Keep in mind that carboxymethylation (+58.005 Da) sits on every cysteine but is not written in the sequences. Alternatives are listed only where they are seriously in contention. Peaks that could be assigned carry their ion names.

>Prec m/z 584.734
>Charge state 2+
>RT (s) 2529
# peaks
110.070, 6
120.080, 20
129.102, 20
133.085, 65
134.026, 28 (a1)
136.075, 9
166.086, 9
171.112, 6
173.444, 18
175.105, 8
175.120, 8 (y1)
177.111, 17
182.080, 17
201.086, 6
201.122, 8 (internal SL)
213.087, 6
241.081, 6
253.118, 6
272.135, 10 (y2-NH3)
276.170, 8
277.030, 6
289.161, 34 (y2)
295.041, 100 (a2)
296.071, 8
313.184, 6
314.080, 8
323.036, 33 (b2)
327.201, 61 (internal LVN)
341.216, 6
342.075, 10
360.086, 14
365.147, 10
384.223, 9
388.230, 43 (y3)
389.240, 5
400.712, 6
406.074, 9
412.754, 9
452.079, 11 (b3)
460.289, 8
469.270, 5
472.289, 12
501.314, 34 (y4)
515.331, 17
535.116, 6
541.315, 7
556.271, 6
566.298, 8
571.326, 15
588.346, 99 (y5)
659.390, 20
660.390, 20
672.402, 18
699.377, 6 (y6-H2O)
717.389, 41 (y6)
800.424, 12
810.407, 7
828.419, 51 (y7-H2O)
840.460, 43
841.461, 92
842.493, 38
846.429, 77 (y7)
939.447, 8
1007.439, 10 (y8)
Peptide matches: {"CCT(fo)ESLVNR": "high, 90%"}
Modified residues: formylation on T3; Explained intensity: 49%; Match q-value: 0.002; Precursor neutral mass: 1167.453 Da

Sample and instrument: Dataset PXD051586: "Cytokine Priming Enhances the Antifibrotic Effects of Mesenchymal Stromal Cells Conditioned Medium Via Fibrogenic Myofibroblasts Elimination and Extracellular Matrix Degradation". Derived from Homo sapiens. Proteins were digested with trypsin. Tandem mass spectra were obtained on Orbitrap Fusion.